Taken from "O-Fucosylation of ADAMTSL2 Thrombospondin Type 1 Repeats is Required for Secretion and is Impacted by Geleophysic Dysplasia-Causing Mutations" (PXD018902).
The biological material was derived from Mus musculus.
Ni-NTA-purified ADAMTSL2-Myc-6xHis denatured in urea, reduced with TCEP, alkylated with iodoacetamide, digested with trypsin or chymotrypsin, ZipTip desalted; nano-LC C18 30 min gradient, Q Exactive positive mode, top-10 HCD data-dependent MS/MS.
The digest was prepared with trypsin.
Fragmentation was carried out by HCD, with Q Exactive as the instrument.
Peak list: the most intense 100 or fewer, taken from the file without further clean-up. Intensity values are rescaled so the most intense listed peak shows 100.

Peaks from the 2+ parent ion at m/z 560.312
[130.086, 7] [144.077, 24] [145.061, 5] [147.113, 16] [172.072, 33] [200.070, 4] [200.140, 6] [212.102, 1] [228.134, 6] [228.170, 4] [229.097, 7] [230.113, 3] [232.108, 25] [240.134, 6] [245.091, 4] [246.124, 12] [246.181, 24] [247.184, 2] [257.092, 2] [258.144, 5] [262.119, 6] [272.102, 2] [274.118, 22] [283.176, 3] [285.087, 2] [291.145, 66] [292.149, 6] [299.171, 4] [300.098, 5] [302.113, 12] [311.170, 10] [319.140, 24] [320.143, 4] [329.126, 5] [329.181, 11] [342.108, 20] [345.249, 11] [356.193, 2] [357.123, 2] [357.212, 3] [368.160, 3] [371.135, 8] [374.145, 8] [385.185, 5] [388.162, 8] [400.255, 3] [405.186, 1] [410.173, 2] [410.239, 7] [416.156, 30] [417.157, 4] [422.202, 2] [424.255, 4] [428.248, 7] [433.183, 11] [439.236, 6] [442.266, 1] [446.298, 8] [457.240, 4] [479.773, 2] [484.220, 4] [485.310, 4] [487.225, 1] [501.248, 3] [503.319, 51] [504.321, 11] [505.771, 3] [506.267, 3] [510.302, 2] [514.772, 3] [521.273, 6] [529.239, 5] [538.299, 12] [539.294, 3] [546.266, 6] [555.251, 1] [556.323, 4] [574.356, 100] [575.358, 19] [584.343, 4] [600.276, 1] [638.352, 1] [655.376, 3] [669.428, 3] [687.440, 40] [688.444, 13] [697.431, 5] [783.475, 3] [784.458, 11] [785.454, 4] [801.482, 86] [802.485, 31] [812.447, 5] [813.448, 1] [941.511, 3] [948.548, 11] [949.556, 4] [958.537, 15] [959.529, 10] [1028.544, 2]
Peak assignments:
| m/z | ion |
|---|---|
| 574.356 | y6 |
| 801.482 | y8 |
| 291.145 | a2 |
| 503.319 | y5 |
| 687.440 | y7 |
| 172.072 | b1 |
| 802.485 | y8 isotope |
| 416.156 | b3-NH3 |
| 144.077 | a1 |
| 246.181 | y2 |
| 319.140 | b2 |
| 575.358 | y6 isotope |
| 147.113 | y1 |
| 688.444 | y7 isotope |
| 302.113 | b2-NH3 |
| 345.249 | y3 |
| 504.321 | y5 isotope |
| 329.181 | int AGTV |
| 784.458 | y8-NH3 |
| 433.183 | b3 |
| 948.548 | y9 |
| 446.298 | y4 |
| 130.086 | y1-NH3 |
| 546.266 | b4 |
| 262.119 | int FN |
| 292.149 | a2 isotope |
| 240.134 | int GTV-H2O |
| 228.134 | int NI |
| 200.140 | int NI-CO |
| 529.239 | b4-NH3 |
| 258.144 | int GTV |
| 485.310 | y5-H2O |
| 228.170 | y2-H2O |
| 949.556 | y9 isotope |
| 299.171 | int NIA |
| 320.143 | b2 isotope |
| 417.157 | b3-NH3 isotope |
| 783.475 | y8-H2O |
| 357.212 | int GTVV |
| 230.113 | int AGT |
| 669.428 | y7-H2O |
| 247.184 | y2 isotope |
| 356.193 | int NIAG |
| 600.276 | b5-NH3 |
| 405.186 | a3 |
| 212.102 | int AGT-H2O |
Peptide: (+57.02)-NFNIAGTVVK (0.55); or something unlisted (0.45)